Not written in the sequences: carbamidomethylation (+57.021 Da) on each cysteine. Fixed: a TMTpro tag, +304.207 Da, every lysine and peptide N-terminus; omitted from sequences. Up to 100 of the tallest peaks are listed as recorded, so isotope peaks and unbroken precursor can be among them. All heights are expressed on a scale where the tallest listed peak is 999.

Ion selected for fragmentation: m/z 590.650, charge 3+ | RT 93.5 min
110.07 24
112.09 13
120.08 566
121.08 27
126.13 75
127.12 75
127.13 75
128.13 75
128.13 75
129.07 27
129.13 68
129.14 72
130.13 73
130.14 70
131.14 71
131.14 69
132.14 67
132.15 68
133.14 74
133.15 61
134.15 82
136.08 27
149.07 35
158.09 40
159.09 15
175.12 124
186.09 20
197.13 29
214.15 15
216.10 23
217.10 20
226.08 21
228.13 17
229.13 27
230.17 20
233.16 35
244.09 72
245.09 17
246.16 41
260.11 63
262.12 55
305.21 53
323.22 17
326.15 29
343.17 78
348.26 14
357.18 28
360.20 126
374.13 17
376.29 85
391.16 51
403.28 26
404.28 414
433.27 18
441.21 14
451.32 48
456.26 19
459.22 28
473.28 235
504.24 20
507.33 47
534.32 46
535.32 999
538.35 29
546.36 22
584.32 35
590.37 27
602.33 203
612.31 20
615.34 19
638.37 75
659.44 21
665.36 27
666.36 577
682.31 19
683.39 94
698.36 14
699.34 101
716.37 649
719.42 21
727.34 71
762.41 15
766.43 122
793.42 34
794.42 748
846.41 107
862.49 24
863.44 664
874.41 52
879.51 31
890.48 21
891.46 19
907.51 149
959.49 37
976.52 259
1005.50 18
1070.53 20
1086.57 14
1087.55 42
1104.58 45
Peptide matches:
#1 VMMQLFNEINAR (confidence 99%)
Molecular formula: C71[13C]7H129N19[15N]2O21S2
Intensity explained: 89%
Cleavages seen: 11 of 11
Assignments:
112.09: Imm-R-NH3
120.08: Imm-F
121.08: Imm-F isotope
126.13: reporter ion
127.12: reporter ion
127.13: reporter ion
128.13: reporter ion
128.13: reporter ion
129.13: reporter ion
129.14: reporter ion
130.13: reporter ion
130.14: reporter ion
131.14: reporter ion
131.14: reporter ion
132.14: reporter ion
132.15: reporter ion
133.14: reporter ion
133.15: reporter ion
134.15: reporter ion
158.09: y1-NH3
175.12: y1
186.09: internal-NA
216.10: internal-NE-CO
226.08: internal-NE-H2O
228.13: internal-IN
229.13: y2-NH3
244.09: internal-NE
246.16: y2
260.11: internal-MQ
262.12: internal-FN
305.21: tag ion
343.17: y3-NH3
357.18: internal-NEI
360.20: y3
376.29: a1
391.16: internal-FNE
404.28: b1
456.26: y4-NH3
473.28: y4
504.24: internal-LFNE
507.33: a2
535.32: b2
584.32: y5-H2O
602.33: y5
638.37: a3
666.36: b3
698.36: y6-H2O
699.34: y6-NH3
716.37: y6
766.43: a4
794.42: b4
846.41: y7-NH3
863.44: y7
879.51: a5
890.48: b5-NH3
907.51: b5
959.49: y8-NH3
976.52: y8
1086.57: y9-H2O
1087.55: y9-NH3
1104.58: y9

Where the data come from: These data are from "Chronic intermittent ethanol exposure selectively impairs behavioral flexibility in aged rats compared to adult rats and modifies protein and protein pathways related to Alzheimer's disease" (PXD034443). The sample was obtained from Rattus norvegicus. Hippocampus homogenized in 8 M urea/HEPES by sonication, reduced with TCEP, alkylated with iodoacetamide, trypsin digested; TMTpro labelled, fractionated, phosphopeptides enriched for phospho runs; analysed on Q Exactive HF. Sample details: material: hippocampus; time: young adult (8 weeks old at start); tmt mix: ethanol gavage and water gavage rats; fraction: 20. enzyme=trypsin. MS used: Q Exactive HF.